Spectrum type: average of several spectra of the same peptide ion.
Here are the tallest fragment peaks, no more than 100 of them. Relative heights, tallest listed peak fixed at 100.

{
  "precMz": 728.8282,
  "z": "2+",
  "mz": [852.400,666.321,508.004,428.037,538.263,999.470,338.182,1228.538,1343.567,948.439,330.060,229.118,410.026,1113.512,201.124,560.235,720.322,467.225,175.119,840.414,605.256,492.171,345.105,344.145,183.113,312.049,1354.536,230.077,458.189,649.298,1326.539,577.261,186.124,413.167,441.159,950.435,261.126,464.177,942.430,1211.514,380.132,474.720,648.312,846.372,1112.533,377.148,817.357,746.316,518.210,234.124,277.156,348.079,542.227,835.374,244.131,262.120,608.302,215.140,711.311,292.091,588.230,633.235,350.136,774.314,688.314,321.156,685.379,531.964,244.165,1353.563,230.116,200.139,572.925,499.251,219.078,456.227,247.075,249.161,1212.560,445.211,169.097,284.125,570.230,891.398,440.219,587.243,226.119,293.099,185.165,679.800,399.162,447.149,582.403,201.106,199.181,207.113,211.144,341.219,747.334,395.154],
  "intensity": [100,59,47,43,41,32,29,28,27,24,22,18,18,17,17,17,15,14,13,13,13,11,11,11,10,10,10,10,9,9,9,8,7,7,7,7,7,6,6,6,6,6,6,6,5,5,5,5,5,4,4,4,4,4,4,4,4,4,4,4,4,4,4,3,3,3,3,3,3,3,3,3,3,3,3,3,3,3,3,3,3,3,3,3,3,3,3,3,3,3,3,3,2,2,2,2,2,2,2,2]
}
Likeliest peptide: IDDNFWQAEYR
Confidence: 0.99
Mods: none
Molecular formula: C66H89N17O21
Monoisotopic mass: 1455.6419 Da
Matched intensity: 57%
Protein: NAD-dependent malic enzyme (maeA, P26616)
Residues whose order the peaks leave open: none
Matched peaks:
  175.119 y1
  201.124 a2
  229.118 b2
  230.077 internal DN
  234.124 internal NF-CO
  262.120 internal NF
  321.156 y2-NH3
  338.182 y2
  344.145 b3
  345.105 internal DDN
  377.148 internal DNF
  441.159 b4-NH3
  458.189 b4
  467.225 y3
  492.171 internal DDNF
  538.263 y4
  577.261 a5
  587.243 b5-H2O
  588.230 b5-NH3
  605.256 b5
  648.312 y5-H2O
  649.298 y5-NH3
  666.321 y5
  720.322 p-NH3^2
  774.314 b6-NH3
  835.374 y6-NH3
  852.400 y6
  999.470 y7
  1113.512 y8
  1211.514 y9-NH3
  1228.538 y9
  1326.539 y10-NH3
  1343.567 y10

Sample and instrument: Sample origin: Escherichia coli. The fragmentation method was HCD.